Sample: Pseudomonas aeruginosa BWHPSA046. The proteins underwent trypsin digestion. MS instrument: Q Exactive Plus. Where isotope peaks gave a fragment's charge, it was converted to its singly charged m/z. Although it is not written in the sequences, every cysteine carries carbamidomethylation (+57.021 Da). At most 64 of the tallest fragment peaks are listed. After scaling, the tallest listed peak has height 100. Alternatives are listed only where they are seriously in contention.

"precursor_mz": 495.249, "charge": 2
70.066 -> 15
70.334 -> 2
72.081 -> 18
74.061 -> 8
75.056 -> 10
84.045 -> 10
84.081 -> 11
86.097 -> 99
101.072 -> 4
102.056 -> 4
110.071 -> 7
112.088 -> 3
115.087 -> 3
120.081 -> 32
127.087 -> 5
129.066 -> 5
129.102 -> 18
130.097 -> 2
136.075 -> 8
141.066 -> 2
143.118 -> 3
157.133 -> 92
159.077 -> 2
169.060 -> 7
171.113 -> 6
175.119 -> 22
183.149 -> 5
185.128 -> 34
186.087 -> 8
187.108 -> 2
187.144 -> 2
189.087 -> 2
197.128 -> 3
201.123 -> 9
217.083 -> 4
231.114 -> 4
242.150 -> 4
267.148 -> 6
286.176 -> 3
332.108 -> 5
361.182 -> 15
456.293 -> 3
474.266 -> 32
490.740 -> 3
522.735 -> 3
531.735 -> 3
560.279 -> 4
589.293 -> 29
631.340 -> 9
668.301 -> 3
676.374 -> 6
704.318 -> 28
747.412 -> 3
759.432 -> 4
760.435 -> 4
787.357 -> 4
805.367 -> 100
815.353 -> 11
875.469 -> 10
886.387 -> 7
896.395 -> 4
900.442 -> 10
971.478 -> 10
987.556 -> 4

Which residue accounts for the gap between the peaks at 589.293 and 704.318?
The residue mass of aspartate (D) is 115.027, which matches the gap of 115.025.

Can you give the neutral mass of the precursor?
988.483 Da, from (m/z − 1.00728) × 2.

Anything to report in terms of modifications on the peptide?
None.

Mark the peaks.
74.06: Imm-T, 84.05: Imm-E-H2O, 86.10: Imm-L/I, 102.06: Imm-E, 112.09: Imm-R-NH3, 143.12: int(LG-CO), 157.13: a2, 171.11: int(LG), 175.12: y1, 185.13: b2, 189.09: int(TD-CO), 217.08: int(TD), 286.18: b3, 332.11: int(TDD), 361.18: y3, 474.27: y4, 589.29: y5, 704.32: y6, 787.36: y7-H2O, 805.37: y7, 900.44: y8-H2O

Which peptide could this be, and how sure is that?
ALTDDLGER
Probability correct: 0.99

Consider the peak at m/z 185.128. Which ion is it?
The ion b2 gives the peak at m/z 185.128; it corresponds to the first 2 residues (AL), charge 1+.

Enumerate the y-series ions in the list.
y1, y3, y4, y5, y6 and y7.

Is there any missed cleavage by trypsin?
Missed sites: 0.